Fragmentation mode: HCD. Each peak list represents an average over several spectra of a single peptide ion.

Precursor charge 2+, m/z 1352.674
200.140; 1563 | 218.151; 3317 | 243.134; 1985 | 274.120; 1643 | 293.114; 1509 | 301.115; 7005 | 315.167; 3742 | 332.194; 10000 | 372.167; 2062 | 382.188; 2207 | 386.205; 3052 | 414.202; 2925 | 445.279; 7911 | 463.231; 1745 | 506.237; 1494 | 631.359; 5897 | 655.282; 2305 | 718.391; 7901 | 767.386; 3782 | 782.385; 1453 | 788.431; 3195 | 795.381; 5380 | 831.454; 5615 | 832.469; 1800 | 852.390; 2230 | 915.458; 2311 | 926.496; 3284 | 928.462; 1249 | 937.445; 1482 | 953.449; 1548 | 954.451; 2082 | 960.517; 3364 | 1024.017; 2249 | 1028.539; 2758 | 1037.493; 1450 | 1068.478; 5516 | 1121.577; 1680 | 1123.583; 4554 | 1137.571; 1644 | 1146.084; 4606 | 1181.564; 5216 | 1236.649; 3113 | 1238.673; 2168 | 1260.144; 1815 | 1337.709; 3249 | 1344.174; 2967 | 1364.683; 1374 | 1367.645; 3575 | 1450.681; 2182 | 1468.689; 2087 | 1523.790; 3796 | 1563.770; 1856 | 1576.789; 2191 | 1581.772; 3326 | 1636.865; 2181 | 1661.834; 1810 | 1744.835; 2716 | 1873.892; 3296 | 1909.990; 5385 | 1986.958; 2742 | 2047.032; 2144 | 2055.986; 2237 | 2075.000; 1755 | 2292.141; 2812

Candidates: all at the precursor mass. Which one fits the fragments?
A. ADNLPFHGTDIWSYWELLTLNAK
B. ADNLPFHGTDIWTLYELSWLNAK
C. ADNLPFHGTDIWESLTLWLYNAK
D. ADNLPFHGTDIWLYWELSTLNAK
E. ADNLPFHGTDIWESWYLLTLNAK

Choose B, ADNLPFHGTDIWTLYELSWLNAK. Matched b and y ions stand at 18 for A, 28 for B, 17 for C, 19 for D and 18 for E.

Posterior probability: 99%
Matched peaks:
218.15	y2 +AK
332.19	y3 +N
445.28	y4 +L
631.36	y5 +W
718.39	y6 +S
960.52	y8 +EL
1123.58	y9 +Y
1337.71	y11 +TL
1523.79	y12 +W
1636.87	y13 +I
1909.99	y16 +GTD
2047.03	y17 +H
1024.02	y17++
1146.08	y19++ +PF
301.12	b3 +ADN
414.20	b4 +L
795.38	b7 +PFH
953.45	b9 +GT
1068.48	b10 +D
1181.56	b11 +I
1367.65	b12 +W
1468.69	b13 +T
1581.77	b14 +L
1744.84	b15 +Y
1873.89	b16 +E
937.45	b16++
1986.96	b17 +L
1037.49	b18++ +S
200.14	y2-H2O
315.17	y3-NH3
1137.57	y19-NH3++
1450.68	b13-H2O
1563.77	b14-H2O
782.39	b14-H2O++
2055.99	b18-H2O
386.21	a4
767.39	a7
1344.17	p-NH3++
243.13	int(EL)
274.12	int(SW)
293.11	int(YE)
382.19	int(PFH)
655.28	int(PFHGTD)